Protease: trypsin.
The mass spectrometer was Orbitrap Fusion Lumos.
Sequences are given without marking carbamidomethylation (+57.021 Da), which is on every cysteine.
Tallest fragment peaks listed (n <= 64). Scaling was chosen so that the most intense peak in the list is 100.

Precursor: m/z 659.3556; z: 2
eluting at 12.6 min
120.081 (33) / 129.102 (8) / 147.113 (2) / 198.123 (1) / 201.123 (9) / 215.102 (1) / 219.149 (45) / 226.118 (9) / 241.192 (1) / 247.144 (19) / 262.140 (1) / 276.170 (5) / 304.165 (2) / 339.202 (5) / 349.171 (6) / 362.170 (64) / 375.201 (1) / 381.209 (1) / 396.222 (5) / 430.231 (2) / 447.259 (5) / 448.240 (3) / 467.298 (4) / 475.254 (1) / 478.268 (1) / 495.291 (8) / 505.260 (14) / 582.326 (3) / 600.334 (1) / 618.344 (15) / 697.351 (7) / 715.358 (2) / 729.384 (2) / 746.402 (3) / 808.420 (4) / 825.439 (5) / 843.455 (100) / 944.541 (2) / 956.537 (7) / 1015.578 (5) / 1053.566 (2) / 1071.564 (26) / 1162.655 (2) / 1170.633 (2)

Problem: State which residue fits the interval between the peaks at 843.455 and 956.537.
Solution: The match is leucine or isoleucine (L/I): gap 113.082, residue mass 113.084.

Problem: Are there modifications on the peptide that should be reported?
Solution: Nope.

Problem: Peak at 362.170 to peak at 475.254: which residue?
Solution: The observed gap, 113.084, agrees with the residue mass of leucine or isoleucine (L/I), 113.084.

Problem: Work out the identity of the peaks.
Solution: 147.113 = y(1) +K; 262.140 = y(2) +D; 349.171 = y(3) +S; 448.240 = y(4) +V; 505.260 = y(5) +G; 618.344 = y(6) +L; 746.402 = y(7) +Q; 843.455 = y(8) +P; 956.537 = y(9) +I; 1071.564 = y(10) +D; 1170.633 = y(11) +V; 247.144 = b(2) +FV; 362.170 = b(3) +D; 475.254 = b(4) +I; 129.102 = y(1)-H2O; 430.231 = y(4)-H2O; 600.334 = y(6)-H2O; 825.439 = y(8)-H2O; 219.149 = a(2); 447.259 = a(4); 198.123 = internal PQ-CO; 215.102 = internal VD; 226.118 = internal PQ; 339.202 = internal IPQ; 396.222 = internal PQLG; 495.291 = internal PQLGV; 582.326 = internal PQLGVS; 120.081 = F immonium

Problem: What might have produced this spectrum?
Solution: FVDIPQLGVSDK (99%)

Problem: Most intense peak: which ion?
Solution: At m/z 843.455 the ion is y(8), which denotes the last 8 residues (PQLGVSDK), charge 1+.

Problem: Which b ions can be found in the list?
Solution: b2, b3 and b4.

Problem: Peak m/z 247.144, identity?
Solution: m/z 247.144, ion b(2), the first 2 residues (FV), charge 1+.